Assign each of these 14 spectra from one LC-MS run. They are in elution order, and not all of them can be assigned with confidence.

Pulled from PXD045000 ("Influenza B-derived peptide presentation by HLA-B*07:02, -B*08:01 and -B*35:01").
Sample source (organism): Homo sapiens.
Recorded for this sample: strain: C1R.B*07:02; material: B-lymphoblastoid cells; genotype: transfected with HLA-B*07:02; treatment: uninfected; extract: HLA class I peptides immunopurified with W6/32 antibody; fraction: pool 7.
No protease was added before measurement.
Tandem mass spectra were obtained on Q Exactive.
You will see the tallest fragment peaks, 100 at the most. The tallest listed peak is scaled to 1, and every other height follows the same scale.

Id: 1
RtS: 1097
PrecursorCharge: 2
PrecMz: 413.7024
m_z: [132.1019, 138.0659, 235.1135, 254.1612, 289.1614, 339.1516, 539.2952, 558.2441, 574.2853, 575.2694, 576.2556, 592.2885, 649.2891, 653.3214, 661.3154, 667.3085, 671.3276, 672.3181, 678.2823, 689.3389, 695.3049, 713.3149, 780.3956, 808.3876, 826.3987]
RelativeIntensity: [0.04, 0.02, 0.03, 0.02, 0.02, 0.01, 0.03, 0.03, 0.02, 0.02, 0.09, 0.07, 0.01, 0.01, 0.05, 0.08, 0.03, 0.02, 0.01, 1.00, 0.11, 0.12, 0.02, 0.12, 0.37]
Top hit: HPRGGSCL, 90%
Mods: none | Cleavages seen: 3 of 7 | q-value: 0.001 | Measured neutral mass: 825.390 Da | Order not fixed by the main ion series: P2-S6
Peak labels: 132.1019 y1, 235.1135 y2, 254.1612 int. PR, 339.1516 b7-H2O++, 558.2441 int. PRGGSC, 574.2853 b6-H2O, 575.2694 b6-NH3, 592.2885 b6, 667.3085 a7, 671.3276 y7-H2O, 672.3181 y7-NH3, 678.2823 b7-NH3, 689.3389 y7, 695.3049 b7, 826.3987 prec

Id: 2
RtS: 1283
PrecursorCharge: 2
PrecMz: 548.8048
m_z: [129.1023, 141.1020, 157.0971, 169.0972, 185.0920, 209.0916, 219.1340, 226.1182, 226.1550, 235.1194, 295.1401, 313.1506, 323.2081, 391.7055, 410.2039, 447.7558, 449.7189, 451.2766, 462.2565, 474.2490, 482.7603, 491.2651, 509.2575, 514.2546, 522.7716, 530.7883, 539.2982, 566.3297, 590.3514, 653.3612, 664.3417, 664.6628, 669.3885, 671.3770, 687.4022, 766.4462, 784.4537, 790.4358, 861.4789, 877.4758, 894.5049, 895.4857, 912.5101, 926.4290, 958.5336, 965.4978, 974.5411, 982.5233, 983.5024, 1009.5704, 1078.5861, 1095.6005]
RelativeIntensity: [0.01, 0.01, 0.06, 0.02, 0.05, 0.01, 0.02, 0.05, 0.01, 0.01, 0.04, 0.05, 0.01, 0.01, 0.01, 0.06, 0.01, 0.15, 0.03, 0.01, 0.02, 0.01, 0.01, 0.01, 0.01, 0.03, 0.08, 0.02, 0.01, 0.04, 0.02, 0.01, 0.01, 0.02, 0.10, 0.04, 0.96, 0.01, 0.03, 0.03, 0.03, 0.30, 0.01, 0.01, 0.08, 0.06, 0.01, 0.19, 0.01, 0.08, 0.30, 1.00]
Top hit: SPQPPKKDSL, 99%
Mods: none | Cleavages seen: 8 of 9 | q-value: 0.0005 | Measured neutral mass: 1095.595 Da | Order not fixed by the main ion series: K7-D8
Peak labels: 157.0971 a2, 185.0920 b2, 219.1340 y2, 226.1182 int. PQ, 226.1550 int. PK, 295.1401 b3-H2O, 313.1506 b3, 323.2081 int. PPK, 410.2039 b4, 447.7558 y8-H2O++, 462.2565 y4, 474.2490 b9-H2O++, 566.3297 int. PPKKD, 590.3514 y5, 653.3612 int. PPKKDS, 669.3885 y6-H2O, 687.4022 y6, 766.4462 y7-H2O, 784.4537 y7, 894.5049 y8-H2O, 895.4857 y8-NH3, 912.5101 y8, 965.4978 b9, 1009.5704 y9

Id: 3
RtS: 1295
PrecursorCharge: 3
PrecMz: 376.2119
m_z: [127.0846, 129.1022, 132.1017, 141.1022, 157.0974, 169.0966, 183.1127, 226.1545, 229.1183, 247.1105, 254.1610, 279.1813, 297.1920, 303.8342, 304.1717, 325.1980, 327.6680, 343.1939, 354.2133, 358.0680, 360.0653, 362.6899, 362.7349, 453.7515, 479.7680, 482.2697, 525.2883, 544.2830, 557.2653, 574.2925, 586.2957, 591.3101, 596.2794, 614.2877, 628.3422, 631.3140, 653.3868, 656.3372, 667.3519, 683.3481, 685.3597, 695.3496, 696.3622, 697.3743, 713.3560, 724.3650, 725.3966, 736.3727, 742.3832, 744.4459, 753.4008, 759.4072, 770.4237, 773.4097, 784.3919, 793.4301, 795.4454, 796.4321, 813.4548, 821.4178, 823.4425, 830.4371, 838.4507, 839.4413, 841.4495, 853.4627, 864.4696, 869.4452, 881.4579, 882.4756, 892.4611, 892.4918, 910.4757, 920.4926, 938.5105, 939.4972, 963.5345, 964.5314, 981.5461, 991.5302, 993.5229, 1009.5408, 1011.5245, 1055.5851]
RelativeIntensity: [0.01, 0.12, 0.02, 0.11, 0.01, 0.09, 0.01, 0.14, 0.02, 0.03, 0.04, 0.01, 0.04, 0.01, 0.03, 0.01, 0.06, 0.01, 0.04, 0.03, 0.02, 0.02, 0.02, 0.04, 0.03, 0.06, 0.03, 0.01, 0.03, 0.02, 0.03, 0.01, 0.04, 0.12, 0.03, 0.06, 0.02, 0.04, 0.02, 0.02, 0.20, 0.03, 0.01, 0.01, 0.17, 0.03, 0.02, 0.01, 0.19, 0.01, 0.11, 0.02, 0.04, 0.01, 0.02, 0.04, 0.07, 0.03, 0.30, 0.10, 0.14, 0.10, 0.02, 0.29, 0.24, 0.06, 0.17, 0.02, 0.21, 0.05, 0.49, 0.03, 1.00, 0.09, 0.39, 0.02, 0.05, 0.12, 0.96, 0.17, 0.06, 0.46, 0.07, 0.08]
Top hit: APKGPSRESVV, 99%
Mods: none | Cleavages seen: 7 of 10 | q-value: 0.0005 | Measured neutral mass: 1125.614 Da | Order not fixed by the main ion series: P5-E8
Peak labels: 141.1022 a2, 169.0966 b2, 279.1813 b3-H2O, 297.1920 b3, 354.2133 b4, 479.7680 y9++, 557.2653 int. PSRES, 656.3372 int. PSRESV, 773.4097 y7, 795.4454 a8, 823.4425 b8, 830.4371 y8, 882.4756 a9, 892.4611 b9-H2O, 910.4757 b9, 981.5461 a10, 991.5302 b10-H2O, 1009.5408 b10, 1055.5851 y10

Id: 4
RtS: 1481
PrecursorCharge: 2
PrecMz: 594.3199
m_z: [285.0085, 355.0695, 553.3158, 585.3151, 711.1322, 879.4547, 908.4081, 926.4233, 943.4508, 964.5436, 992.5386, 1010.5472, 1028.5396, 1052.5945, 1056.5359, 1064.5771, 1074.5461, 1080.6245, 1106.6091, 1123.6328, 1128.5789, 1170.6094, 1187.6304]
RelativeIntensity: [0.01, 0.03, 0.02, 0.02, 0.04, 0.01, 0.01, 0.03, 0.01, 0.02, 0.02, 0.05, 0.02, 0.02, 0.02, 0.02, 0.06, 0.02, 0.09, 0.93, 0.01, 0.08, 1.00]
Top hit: RPRM(ox)NANSLL, 60%; alternatively something else, 40%
Measured neutral mass: 1186.625 Da
Peak labels: 585.3151 prec-H2O++, 879.4547 b8-CH4SO, 926.4233 b8-NH3, 943.4508 b8, 992.5386 b9-CH4SO, 1028.5396 a9, 1056.5359 b9, 1187.6304 prec

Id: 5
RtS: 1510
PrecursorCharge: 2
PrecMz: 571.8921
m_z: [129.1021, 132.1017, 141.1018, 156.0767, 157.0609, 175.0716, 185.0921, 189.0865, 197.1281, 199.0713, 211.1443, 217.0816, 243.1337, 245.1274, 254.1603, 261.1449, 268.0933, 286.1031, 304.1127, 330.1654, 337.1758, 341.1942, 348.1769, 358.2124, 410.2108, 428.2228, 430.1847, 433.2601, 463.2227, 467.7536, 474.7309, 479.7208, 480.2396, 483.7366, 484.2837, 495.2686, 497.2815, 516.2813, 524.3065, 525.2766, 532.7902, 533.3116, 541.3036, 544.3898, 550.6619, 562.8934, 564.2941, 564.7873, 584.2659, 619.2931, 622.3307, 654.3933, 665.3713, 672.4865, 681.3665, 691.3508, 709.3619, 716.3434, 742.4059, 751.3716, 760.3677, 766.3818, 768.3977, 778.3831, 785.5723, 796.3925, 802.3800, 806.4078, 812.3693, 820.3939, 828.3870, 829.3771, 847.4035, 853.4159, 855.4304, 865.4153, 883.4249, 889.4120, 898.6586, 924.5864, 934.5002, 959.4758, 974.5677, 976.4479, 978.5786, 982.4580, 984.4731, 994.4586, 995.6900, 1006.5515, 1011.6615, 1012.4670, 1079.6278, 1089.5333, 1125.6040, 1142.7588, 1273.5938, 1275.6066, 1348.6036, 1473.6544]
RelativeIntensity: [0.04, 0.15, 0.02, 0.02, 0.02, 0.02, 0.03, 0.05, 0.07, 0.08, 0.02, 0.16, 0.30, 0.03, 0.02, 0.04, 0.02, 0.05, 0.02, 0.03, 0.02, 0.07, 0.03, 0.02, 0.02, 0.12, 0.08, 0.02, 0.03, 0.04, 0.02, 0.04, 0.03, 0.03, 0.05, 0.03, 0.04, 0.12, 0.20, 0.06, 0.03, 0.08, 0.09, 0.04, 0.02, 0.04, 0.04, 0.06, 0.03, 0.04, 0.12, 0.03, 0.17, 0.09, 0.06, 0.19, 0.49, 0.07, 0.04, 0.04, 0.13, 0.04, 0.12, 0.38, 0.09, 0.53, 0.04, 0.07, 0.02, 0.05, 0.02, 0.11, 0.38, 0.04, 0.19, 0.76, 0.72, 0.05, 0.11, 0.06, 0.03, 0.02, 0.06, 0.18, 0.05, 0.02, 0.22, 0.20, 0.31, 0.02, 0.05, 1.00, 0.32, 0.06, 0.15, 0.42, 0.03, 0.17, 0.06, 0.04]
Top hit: FPLLKKRKL, 90%
Mods: none | Cleavages seen: 5 of 8 | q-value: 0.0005 | Measured neutral mass: 1141.770 Da | Order not fixed by the main ion series: F1-P2, K6-K8
Peak labels: 132.1017 y1, 245.1274 b2, 358.2124 b3, 544.3898 y4, 562.8934 prec-H2O++, 672.4865 y5, 785.5723 y6, 898.6586 y7
Looks chimeric with: SPRSPPSSSEI [z=2] - 185.0921 b2, 261.1449 y2, 341.1942 b3, 348.1769 y3, 428.2228 b4, 525.2766 b5, 619.2931 y6, 622.3307 b6, 709.3619 b7, 716.3434 y7, 796.3925 b8, 883.4249 b9, 959.4758 y9, 1012.4670 b10

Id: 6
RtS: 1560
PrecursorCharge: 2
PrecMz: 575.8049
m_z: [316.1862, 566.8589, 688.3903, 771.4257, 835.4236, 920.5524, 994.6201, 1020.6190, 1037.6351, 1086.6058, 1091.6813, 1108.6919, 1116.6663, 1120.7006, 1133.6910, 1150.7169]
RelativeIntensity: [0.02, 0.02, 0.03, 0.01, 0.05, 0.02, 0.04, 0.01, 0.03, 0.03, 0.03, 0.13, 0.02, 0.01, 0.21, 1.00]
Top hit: RPIPSHM(ox)PSL, 60%; alternatively something else, 40%
Measured neutral mass: 1149.595 Da
Peak labels: 316.1862 y3, 688.3903 b6, 771.4257 b7-CH4SO, 835.4236 b7

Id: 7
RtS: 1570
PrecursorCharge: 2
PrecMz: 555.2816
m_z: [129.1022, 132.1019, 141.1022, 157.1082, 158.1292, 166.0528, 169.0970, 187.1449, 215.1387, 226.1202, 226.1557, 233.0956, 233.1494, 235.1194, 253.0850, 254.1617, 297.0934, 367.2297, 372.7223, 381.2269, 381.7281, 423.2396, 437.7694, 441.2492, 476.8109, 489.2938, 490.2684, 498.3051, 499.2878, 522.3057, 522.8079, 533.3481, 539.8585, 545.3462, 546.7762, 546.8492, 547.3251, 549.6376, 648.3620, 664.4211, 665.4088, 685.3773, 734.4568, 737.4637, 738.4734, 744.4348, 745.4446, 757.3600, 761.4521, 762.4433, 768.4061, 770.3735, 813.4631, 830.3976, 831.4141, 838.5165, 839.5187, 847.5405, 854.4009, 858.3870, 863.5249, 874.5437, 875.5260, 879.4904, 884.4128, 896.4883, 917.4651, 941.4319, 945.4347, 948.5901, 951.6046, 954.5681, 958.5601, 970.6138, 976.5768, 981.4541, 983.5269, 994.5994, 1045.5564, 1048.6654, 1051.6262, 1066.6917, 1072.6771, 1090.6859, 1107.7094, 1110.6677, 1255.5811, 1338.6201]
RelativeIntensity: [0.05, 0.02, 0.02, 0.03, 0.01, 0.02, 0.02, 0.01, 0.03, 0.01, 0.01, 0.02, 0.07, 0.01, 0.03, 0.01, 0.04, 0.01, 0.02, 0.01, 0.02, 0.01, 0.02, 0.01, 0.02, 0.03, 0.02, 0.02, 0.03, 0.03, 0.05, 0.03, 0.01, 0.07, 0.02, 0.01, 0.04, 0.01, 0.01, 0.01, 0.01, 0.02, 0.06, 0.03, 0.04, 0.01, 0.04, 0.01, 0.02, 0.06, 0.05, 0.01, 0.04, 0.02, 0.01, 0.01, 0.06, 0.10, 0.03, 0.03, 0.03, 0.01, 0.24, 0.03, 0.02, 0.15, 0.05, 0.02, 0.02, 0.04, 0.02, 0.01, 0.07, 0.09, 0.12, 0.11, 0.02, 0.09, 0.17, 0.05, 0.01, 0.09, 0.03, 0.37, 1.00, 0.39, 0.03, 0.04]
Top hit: KPNTKIMMM(ox), 45%; alternatively KPNTKIMM(ox)M, 40%
Measured neutral mass: 1108.549 Da
Peak labels (first sequence): 166.0528 y1, 226.1557 b2, 233.0956 y2-CH4SO, 297.0934 y2, 423.2396 b4-H2O, 441.2492 b4, 546.7762 prec-NH3++, 664.4211 b6-H2O, 665.4088 b6-NH3, 770.3735 y6, 813.4631 b7, 884.4128 y7, 917.4651 y8-CH4SO, 981.4541 y8

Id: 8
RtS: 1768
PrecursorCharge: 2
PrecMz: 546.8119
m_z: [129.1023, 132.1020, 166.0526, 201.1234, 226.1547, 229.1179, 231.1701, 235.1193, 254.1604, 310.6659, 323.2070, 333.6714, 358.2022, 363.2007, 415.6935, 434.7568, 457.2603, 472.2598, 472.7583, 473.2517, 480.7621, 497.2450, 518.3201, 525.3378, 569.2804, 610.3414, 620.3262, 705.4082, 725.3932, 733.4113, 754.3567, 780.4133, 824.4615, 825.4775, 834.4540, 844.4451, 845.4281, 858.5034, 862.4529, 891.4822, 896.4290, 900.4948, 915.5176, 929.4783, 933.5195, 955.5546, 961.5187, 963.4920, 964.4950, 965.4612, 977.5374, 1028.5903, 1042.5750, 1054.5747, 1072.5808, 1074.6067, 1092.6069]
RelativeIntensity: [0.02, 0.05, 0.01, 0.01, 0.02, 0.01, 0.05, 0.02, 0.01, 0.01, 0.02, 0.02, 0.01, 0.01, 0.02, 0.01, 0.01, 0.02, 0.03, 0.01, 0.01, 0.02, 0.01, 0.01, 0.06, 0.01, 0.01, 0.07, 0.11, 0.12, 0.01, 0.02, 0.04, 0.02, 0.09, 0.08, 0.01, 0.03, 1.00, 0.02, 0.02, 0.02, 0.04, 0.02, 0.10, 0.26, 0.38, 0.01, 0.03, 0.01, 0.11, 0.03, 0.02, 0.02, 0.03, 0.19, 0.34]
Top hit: HPRQTLEVI, 99%
Mods: none | Cleavages seen: 6 of 8 | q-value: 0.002 | Measured neutral mass: 1091.609 Da | Order not fixed by the main ion series: R3-T5
Peak labels: 132.1020 y1, 201.1234 int. EV-CO, 229.1179 int. EV, 231.1701 y2, 235.1193 b2, 254.1604 int. PR, 310.6659 b5++, 358.2022 b6-H2O++, 472.2598 b8-H2O++, 620.3262 b5, 725.3932 int. PRQTLE, 733.4113 b6, 834.4540 a7, 844.4451 b7-H2O, 845.4281 b7-NH3, 858.5034 y7, 862.4529 b7, 933.5195 a8, 955.5546 y8, 961.5187 b8

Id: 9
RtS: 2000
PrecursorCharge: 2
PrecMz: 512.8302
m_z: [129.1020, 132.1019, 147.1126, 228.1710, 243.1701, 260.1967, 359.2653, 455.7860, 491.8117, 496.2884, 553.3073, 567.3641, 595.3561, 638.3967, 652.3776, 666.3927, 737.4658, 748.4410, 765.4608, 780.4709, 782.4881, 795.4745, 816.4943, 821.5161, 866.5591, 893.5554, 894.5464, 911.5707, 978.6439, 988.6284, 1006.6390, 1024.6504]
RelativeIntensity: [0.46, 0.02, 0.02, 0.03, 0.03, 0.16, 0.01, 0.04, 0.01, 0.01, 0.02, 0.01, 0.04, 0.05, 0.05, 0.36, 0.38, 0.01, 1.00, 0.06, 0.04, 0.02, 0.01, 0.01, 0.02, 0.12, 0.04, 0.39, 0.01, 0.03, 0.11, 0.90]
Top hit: IPREVAVKL, 99%
Mods: none | Cleavages seen: 6 of 8 | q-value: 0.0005 | Measured neutral mass: 1023.646 Da | Order not fixed by the main ion series: P2-E4
Peak labels: 132.1019 y1, 228.1710 int. VK, 243.1701 y2-NH3, 260.1967 y2, 359.2653 y3, 496.2884 b4, 553.3073 int. PREVA, 567.3641 a5, 595.3561 b5, 638.3967 a6, 652.3776 int. PREVAV, 666.3927 b6, 737.4658 a7, 748.4410 b7-NH3, 765.4608 b7, 893.5554 b8, 894.5464 y8-NH3, 911.5707 y8, 1024.6504 prec

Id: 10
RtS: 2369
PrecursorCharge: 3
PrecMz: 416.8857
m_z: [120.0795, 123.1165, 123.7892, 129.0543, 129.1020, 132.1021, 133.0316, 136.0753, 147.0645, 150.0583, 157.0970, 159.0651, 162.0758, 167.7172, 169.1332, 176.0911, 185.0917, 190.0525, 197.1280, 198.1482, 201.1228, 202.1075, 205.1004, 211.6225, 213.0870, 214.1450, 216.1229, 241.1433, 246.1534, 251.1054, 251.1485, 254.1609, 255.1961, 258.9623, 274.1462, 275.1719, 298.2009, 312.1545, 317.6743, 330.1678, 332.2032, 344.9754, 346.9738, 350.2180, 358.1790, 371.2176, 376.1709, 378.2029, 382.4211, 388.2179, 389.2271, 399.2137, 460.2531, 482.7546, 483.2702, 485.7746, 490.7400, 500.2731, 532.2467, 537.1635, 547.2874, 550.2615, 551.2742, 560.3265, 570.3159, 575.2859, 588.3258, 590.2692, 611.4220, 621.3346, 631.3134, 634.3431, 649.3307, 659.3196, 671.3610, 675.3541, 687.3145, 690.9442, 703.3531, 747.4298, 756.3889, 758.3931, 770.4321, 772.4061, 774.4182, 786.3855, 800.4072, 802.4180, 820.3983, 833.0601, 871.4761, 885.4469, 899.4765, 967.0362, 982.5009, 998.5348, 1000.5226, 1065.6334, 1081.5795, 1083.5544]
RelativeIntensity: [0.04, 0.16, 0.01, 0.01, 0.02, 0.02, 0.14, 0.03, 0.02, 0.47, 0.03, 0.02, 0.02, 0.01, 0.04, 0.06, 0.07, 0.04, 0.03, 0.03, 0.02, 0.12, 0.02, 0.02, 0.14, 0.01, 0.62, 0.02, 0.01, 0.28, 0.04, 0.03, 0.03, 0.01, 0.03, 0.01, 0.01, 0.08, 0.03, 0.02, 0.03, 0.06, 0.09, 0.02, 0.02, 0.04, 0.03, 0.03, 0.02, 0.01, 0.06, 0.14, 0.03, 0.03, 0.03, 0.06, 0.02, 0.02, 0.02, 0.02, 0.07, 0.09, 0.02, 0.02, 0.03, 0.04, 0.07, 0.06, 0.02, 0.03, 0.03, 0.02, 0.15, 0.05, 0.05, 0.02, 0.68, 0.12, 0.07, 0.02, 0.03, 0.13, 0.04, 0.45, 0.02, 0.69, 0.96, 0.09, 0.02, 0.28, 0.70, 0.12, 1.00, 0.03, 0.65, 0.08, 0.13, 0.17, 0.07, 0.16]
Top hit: VPDVTHHLVTM, 99%
Mods: none | Cleavages seen: 8 of 10 | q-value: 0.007 | Measured neutral mass: 1247.635 Da | Order not fixed by the main ion series: V4-H6
Peak labels: 150.0583 y1, 169.1332 a2, 197.1280 b2, 251.1054 y2, 312.1545 b3, 350.2180 int. HLV, 376.1709 int. THH, 550.2615 int. PDVTH, 575.2859 y10++, 621.3346 a6, 631.3134 b6-H2O, 649.3307 b6, 687.3145 int. PDVTHH, 758.3931 a7, 786.3855 b7, 820.3983 y7-H2O, 871.4761 a8, 899.4765 b8, 998.5348 b9, 1081.5795 b10-H2O

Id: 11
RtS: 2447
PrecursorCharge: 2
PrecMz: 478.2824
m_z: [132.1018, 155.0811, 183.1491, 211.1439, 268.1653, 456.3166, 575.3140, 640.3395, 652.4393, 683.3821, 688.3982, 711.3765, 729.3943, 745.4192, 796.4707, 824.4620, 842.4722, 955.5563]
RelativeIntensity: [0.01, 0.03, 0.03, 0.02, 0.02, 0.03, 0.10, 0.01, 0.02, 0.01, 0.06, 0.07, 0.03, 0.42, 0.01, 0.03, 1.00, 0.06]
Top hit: LPGISREAL, 99%
Mods: none | Cleavages seen: 5 of 8 | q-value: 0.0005 | Measured neutral mass: 954.550 Da | Order not fixed by the main ion series: S5-A8
Peak labels: 132.1018 y1, 155.0811 int. PG, 183.1491 a2, 211.1439 b2, 268.1653 b3, 575.3140 y5, 640.3395 int. PGISRE, 688.3982 y6, 745.4192 y7, 796.4707 a8, 824.4620 b8, 842.4722 y8, 955.5563 prec

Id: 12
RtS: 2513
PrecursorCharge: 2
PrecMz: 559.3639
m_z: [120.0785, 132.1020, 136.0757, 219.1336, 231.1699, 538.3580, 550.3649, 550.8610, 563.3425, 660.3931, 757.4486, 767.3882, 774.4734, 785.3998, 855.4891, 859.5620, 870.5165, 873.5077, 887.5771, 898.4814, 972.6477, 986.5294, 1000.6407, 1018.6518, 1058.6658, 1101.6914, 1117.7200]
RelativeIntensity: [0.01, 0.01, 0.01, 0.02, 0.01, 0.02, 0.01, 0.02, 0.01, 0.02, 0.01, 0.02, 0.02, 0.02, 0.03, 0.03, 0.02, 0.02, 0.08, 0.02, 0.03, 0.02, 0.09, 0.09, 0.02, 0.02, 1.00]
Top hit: RPRGLPPLLV, 90%
Mods: none | Cleavages seen: 4 of 9 | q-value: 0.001 | Measured neutral mass: 1116.713 Da | Order not fixed by the main ion series: R1-L5
Peak labels: 231.1699 y2, 538.3580 y5, 550.3649 prec-H2O++, 550.8610 prec-NH3++, 563.3425 b5-NH3, 660.3931 b6-NH3, 757.4486 b7-NH3, 774.4734 b7, 870.5165 b8-NH3, 972.6477 a9, 1000.6407 b9, 1117.7200 prec

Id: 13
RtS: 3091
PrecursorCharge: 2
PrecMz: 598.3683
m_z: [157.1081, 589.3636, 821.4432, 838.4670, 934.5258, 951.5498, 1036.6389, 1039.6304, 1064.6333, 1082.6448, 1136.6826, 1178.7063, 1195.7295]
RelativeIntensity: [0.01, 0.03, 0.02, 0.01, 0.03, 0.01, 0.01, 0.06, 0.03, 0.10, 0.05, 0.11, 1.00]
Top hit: RPWIRELIL, 90%
Mods: none | Cleavages seen: 4 of 8 | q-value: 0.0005 | Measured neutral mass: 1194.722 Da | Order not fixed by the main ion series: P2-E6
Peak labels: 589.3636 prec-H2O++, 821.4432 b6-NH3, 838.4670 b6, 934.5258 b7-NH3, 951.5498 b7, 1036.6389 a8, 1039.6304 y8, 1064.6333 b8, 1195.7295 prec

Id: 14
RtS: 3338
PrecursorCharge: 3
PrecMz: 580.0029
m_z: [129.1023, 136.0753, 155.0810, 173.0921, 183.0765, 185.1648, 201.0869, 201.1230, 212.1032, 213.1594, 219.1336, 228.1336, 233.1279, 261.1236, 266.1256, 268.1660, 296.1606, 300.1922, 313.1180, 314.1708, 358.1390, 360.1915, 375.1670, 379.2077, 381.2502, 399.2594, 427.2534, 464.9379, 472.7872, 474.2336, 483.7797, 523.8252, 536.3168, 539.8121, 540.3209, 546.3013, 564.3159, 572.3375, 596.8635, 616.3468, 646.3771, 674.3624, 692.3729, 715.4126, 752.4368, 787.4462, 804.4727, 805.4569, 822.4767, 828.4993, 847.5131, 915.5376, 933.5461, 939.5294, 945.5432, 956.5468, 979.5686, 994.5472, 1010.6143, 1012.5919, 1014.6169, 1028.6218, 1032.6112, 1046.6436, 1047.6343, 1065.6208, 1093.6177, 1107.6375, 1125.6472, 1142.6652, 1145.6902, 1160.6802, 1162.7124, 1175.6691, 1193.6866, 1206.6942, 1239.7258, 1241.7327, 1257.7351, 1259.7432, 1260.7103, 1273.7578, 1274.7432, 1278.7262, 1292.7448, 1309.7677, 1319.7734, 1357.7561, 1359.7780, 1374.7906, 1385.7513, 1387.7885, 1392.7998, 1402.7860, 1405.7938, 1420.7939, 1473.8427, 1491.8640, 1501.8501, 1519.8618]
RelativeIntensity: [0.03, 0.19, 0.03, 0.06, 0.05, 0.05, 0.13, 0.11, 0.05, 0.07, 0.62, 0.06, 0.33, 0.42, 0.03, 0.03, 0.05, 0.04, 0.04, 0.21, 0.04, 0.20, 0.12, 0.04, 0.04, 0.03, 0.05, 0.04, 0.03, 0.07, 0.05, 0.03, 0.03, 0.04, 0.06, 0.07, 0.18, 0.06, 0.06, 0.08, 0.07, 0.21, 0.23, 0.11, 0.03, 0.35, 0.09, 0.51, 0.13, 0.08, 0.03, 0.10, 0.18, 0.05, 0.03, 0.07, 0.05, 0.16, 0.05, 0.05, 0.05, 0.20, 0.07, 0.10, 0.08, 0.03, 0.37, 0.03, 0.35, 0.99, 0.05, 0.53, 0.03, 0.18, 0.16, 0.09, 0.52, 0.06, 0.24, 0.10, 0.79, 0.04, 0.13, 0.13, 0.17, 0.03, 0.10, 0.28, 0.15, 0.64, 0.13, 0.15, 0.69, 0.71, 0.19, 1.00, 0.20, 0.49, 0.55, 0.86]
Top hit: EALIHQLKINPYVLS, 99%
Mods: none | Cleavages seen: 12 of 14 | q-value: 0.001 | Measured neutral mass: 1736.987 Da | Order not fixed by the main ion series: E1-A2, L14-S15
Peak labels: 136.0753 Imm-Y, 173.0921 a2, 183.0765 b2-H2O, 185.1648 int. VL-CO, 201.0869 b2, 201.1230 y2-H2O, 212.1032 int. NP, 213.1594 int. VL, 219.1336 y2, 228.1336 int. IN, 233.1279 int. PY-CO, 261.1236 int. PY, 266.1256 int. HQ, 296.1606 b3-H2O, 300.1922 y3-H2O, 314.1708 b3, 360.1915 int. PYV, 375.1670 int. NPY, 379.2077 int. IHQ, 399.2594 a4, 427.2534 b4, 474.2336 int. NPYV, 523.8252 b9++, 536.3168 a5, 546.3013 b5-H2O, 564.3159 b5, 674.3624 b6-H2O, 692.3729 b6, 787.4462 b7-H2O, 805.4569 b7, 915.5376 b8-H2O, 933.5461 b8, 1028.6218 b9-H2O, 1046.6436 b9, 1142.6652 b10-H2O, 1160.6802 b10, 1239.7258 b11-H2O, 1257.7351 b11, 1392.7998 a12, 1402.7860 b12-H2O, 1420.7939 b12, 1491.8640 a13, 1501.8501 b13-H2O, 1519.8618 b13